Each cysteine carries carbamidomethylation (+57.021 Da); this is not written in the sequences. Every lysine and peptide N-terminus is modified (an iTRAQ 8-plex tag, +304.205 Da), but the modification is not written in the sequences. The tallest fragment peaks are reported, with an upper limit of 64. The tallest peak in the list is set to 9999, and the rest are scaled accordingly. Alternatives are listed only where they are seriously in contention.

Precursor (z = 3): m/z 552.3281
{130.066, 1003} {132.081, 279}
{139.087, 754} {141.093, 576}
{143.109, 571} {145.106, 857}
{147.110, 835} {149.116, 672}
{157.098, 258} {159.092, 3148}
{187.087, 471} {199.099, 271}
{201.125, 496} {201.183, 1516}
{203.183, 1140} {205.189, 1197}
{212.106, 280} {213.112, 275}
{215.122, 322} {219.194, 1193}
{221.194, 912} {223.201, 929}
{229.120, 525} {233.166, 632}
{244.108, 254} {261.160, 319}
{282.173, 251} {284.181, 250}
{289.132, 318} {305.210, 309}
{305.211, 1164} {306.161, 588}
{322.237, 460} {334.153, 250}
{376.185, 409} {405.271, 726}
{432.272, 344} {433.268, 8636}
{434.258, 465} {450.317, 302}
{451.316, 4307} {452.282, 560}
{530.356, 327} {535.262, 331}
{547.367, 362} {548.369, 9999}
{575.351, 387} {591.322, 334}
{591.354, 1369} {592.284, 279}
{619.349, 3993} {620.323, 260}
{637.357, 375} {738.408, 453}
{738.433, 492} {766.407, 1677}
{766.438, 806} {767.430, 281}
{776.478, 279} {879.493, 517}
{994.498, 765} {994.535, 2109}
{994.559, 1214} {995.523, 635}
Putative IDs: {"QWFLDLPK": 0.99}
Mods: only the fixed ones; Precursor mass error: -4.8 ppm; Cleavages seen: 7 of 7; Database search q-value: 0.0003; Source protein: Aminopeptidase (ENPEP, A0ABI7YXB6); Location: 943-950; Organism: Felis catus; Residues whose order the peaks leave open: none
Peak annotations:
| m/z | ion |
|---|---|
| 451.316 | y1 |
| 548.369 | y2 |
| 776.478 | y4 |
| 433.268 | b1 |
| 619.349 | b2 |
| 766.407 | b3 |
| 879.493 | b4 |
| 994.535 | b5 |
| 530.356 | y2-18 |
| 405.271 | a1 |
| 591.354 | a2 |
| 233.166 | internal FL-28 |
| 261.160 | internal FL |
| 306.161 | internal WF-28 |
| 334.153 | internal WF |
| 376.185 | internal FLD |
| 159.092 | immonium W |
| 305.211 | intact tag |

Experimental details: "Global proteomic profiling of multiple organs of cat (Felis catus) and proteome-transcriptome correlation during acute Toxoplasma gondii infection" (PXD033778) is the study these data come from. Sample origin: Felis catus. The sample: time: 7 days post-infection. The digest was prepared with trypsin. Instrument used: TripleTOF 5600.